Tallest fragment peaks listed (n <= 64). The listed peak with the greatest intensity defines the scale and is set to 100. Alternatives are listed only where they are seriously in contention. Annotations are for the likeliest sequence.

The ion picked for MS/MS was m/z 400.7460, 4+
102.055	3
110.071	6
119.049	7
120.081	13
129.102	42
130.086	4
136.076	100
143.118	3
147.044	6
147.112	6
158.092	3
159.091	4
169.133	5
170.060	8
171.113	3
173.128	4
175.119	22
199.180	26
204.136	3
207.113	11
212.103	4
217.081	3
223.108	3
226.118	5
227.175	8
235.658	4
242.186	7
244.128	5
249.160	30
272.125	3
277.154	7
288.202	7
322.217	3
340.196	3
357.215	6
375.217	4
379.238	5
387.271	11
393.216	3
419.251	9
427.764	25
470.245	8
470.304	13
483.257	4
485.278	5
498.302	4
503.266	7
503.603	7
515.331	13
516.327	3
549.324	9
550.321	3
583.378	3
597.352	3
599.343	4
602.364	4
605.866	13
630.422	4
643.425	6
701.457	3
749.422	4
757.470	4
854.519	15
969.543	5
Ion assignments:
- 175.119: y1 +R
- 288.202: y2 +I
- 387.271: y3 +V
- 515.331: y4 +Q
- 643.425: y5 +K
- 322.217: y5^2
- 757.470: y6 +N
- 379.238: y6^2
- 854.519: y7 +P
- 427.764: y7^2
- 969.543: y8 +D
- 485.278: y8^2
- 549.324: y9^2 +K
- 605.866: y10^2 +L
- 277.154: b2 +YL
- 158.092: y1-NH3
- 498.302: y4-NH3
- 419.251: y7-NH3^2
- 597.352: y10-NH3^2
- 249.160: a2
- 199.180: int LI-CO
- 212.103: int PN
- 227.175: int LI
- 242.186: int LK
- 244.128: int KD
- 340.196: int PNK
- 357.215: int LKD
- 136.076: Y immonium
Top candidate: YLILKDPNKQVIR (confidence 0.99)
PTMs: none
Mass error: +2.5 ppm
Matched intensity: 62%
Backbone bonds with an ion: 11 of 12
From protein: Eukaryotic translation initiation factor 3 subunit D (EIF3D, O15371)
Position in protein: 506-518
Organism: Homo sapiens
Observed mass: 1598.955 Da
Order not fixed by the main ion series: Y1-L2

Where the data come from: Sample: Homo sapiens. Sample details: strain: primary erythroid progenitor (CFU-E) cells; material: whole cell lysate; clinical group: healthy donor; treatment: unstimulated, growth factor deprived; method: label-free LC-MS/MS, Q Exactive. Cleaved with trypsin. The peptide ions were fragmented by HCD.